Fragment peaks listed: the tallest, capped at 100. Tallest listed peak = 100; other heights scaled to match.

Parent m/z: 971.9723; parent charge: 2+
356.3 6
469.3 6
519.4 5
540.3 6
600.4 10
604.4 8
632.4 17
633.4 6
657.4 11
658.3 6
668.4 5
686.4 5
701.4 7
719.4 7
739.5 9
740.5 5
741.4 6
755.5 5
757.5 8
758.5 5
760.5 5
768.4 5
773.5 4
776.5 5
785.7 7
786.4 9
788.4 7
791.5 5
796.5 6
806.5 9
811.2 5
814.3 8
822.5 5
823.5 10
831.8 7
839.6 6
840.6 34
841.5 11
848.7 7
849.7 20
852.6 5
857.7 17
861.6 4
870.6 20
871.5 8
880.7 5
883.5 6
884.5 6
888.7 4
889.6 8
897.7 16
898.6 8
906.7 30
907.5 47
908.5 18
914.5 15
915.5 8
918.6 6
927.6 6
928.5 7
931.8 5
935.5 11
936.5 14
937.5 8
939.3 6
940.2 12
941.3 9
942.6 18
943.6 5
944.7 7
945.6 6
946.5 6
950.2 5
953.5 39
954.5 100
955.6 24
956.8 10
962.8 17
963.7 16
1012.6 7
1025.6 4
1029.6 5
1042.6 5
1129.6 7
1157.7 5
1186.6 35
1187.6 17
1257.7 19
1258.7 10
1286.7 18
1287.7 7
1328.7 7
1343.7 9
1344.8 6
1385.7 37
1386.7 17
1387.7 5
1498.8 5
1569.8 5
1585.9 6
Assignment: TQQSIGAAGSQKEGPEGANL (0.99)
Modified residues: none; Calculated mass: 1941.9392 Da; Mass error: -4.7 ppm; Share of listed intensity explained: 40%; Protein's organism: Homo sapiens
Peak annotations:
y4-H2O 356.3
b5-H2O 540.3
y6 600.4
y7 657.4
b7-H2O 668.4
b7 686.4
b8-H2O 739.5
b8 757.5
b8 iso1 758.5
y8-H2O 768.4
y8 786.4
b9-H2O 796.5
b18-H2O^2 840.6
b18^2 849.7
y18^2 857.7
b10-H2O 883.5
b19^2 906.7
y9 914.5
y9 iso1 915.5
b11-NH3 1012.6
y10-NH3 1025.6
b11 1029.6
y10 1042.6
y11 1129.6
b12 1157.7
y12 1186.6
y12 iso1 1187.6
y13 1257.7
y13 iso1 1258.7
b13 1286.7
b13 iso1 1287.7
y14 1328.7
b14 1343.7
b14 iso1 1344.8
y15 1385.7
y15 iso1 1386.7
y16 1498.8
b16 1569.8
y17 1585.9

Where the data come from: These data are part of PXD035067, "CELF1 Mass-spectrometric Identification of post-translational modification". Sample from Homo sapiens. The digestion used chymotrypsin. Setup: Orbitrap Fusion Lumos, CID. Fragment tolerance: 0.5 m/z.